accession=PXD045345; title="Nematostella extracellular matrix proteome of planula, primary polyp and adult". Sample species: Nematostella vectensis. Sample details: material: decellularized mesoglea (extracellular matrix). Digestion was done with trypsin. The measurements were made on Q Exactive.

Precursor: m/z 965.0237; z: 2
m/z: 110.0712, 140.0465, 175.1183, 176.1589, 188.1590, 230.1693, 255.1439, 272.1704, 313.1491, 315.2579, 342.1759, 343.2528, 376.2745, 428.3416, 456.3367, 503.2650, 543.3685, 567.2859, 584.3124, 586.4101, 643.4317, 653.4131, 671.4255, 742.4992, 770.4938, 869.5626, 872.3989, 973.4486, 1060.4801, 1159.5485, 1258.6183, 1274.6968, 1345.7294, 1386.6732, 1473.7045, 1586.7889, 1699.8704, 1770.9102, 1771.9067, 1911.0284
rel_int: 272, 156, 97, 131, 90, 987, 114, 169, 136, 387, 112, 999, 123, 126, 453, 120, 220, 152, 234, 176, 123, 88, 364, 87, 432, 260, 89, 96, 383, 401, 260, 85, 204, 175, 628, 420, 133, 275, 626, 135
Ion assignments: 175.1183 -> y1, 272.1704 -> y2, 584.3124 -> y5, 872.3989 -> y8, 973.4486 -> y9, 1060.4801 -> y10, 1159.5485 -> y11, 1258.6183 -> y12, 1386.6732 -> y13, 1473.7045 -> y14, 1586.7889 -> y15, 343.2528 -> b1, 456.3367 -> b2, 543.3685 -> b3, 671.4255 -> b4, 770.4938 -> b5, 869.5626 -> b6, 1274.6968 -> b10, 1345.7294 -> b11, 255.1439 -> y2-NH3, 342.1759 -> y3-NH3, 567.2859 -> y5-NH3, 653.4131 -> b4-H2O, 315.2579 -> a1, 428.3416 -> a2, 643.4317 -> a4, 742.4992 -> a5, 313.1491 -> int(PQS), 230.1693 -> tag ion
Top candidate: [TMT6plex]-LISQVVSTC[Carbamidomethyl]GAPQSPR, 99%
PTMs: a TMT 6/10/11-plex tag on the N-terminus and carbamidomethylation on C9 | Chemical formula: C79[13C]4H142N23[15N]O26S | Matched intensity: 79% | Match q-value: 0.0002 | Protein: Nuclear pore protein (NEMVEDRAFT_v1g242660, A7S3U8) | Species: Nematostella vectensis | Precursor neutral mass: 1928.033 Da | Residues whose order the peaks leave open: C9-G10, P12-S14